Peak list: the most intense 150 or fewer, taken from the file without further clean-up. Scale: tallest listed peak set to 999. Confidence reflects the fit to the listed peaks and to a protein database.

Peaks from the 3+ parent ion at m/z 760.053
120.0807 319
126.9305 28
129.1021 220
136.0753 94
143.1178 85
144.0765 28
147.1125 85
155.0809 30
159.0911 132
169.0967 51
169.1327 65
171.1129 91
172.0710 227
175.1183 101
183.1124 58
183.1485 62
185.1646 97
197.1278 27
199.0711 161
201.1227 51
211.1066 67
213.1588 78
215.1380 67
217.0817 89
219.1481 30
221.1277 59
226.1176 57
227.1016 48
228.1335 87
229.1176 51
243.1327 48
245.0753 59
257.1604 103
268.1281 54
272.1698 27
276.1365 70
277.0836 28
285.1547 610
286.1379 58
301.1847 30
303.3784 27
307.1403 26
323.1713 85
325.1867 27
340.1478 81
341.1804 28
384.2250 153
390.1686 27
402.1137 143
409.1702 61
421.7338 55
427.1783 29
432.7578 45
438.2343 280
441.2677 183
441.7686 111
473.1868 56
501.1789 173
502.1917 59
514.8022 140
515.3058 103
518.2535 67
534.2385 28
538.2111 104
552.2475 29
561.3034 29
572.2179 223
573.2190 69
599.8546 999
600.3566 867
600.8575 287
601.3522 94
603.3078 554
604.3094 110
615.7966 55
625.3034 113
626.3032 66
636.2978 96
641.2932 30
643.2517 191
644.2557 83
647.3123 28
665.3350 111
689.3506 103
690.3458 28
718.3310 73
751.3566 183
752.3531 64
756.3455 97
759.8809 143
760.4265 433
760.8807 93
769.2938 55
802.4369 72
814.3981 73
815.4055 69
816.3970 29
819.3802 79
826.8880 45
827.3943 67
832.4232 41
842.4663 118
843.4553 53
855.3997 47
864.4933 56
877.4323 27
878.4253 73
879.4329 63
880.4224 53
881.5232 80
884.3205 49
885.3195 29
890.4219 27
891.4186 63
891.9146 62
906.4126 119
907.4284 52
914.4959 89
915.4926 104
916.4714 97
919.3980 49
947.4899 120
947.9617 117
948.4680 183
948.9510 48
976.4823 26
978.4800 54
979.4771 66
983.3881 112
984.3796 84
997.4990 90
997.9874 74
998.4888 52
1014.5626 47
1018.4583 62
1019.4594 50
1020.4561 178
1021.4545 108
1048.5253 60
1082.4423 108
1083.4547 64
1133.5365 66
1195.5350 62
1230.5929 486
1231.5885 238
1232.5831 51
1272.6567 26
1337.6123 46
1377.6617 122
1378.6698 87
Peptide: NGLVIEM[Oxidation]KFPLNSTDPTTER (99%)
Modified residues: oxidation on M7 | Calculated monoisotopic mass: 2277.1311 Da | Bond coverage: 13 of 19 | Protein match: protein-tyrosine-phosphatase (PTPN11, A0A2B4SC62) | Location: 92-111 | Protein's organism: Stylophora pistillata | Observed mass: 2277.137 Da | Residues the ladder does not order: N1-G2, E6-K8, P16-E19
Peak identities: 285.1547 [b3], 603.3078 [y5], 1230.5929 [y11], 120.0807 [imm F], 1231.5885 [y11 isotope], 172.0710 [b2], 948.4680 [y16(2+) isotope], 1020.4561 [y9], 384.2250 [b4], 1377.6617 [y12], 906.4126 [y8], 947.9617 [y16(2+)], 665.3350 [y17(3+)], 604.3094 [y5 isotope], 1021.4545 [y9 isotope], 257.1604 [a3], 175.1183 [y1], 997.4990 [y17(2+)], 1378.6698 [y12 isotope], 819.3802 [y7], 718.3310 [y6], 878.4253 [b16-NH3(2+)], 1133.5365 [y10], 979.4771 [b18-NH3(2+)], 891.4186 [y15(2+)], 891.9146 [y15(2+) isotope], 615.7966 [y11(2+)], 268.1281 [b3-NH3], 1232.5831 [y11 2nd isotope], 552.2475 [int(EM[Oxidation]KF)], 144.0765 [a2], 390.1686 [int(IEM[Oxidation])], 325.1867 [int(PLN)]

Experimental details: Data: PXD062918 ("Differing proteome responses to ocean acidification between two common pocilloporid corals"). The sample analysed here came from Stylophora pistillata. Sample conditions: material: whole body tissue; treatment: seawater pCO2 ~940 ppm; time: 62 days; medium: seawater at 28 C; method: Q Exactive HF, label-free. Digestion was done with trypsin. MS2 fragmentation method: HCD.